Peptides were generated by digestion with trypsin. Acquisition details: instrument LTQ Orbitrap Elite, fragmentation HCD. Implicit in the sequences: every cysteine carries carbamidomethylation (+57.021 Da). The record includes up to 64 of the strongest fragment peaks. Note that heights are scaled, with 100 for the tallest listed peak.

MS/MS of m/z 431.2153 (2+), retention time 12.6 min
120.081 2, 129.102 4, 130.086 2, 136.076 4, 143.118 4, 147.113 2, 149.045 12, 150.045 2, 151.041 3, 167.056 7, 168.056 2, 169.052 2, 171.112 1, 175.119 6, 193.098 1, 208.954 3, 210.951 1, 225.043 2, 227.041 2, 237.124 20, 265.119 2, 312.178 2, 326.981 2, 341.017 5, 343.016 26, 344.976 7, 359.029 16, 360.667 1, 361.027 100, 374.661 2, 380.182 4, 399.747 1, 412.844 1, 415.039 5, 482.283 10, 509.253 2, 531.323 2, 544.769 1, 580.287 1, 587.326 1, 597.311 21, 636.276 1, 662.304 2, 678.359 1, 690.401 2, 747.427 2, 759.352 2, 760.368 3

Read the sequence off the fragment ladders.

Precursor at m/z 431.2153 and 2+, hence neutral mass 860.416 Da.

With water plus a proton (19.018) as the starting point, the y ladder from the C-terminus reads:
y1 175.119: +156.101 = R
y2 312.178: +137.059 = H
y4 482.283: +170.105 = possibly A + V, or G + L/I
y5 597.311: +115.028 = D
y6 760.368: +163.057 = Y
Gap between the last y ion and the whole peptide (MH+): 101.06 = T

These singly charged ions give only part of the sequence: TYD<170.105>HR.

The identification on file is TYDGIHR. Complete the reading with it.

Gap 170.105 -> GI (170.106)
The peptide's calculated mass is 860.414 Da.

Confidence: 0.98
Ion assignments:
y5	597.311
a2	237.124
y4	482.283
y1	175.119
imm. Y	136.076
y6	760.368
y2	312.178
b2	265.119
y5-NH3	580.287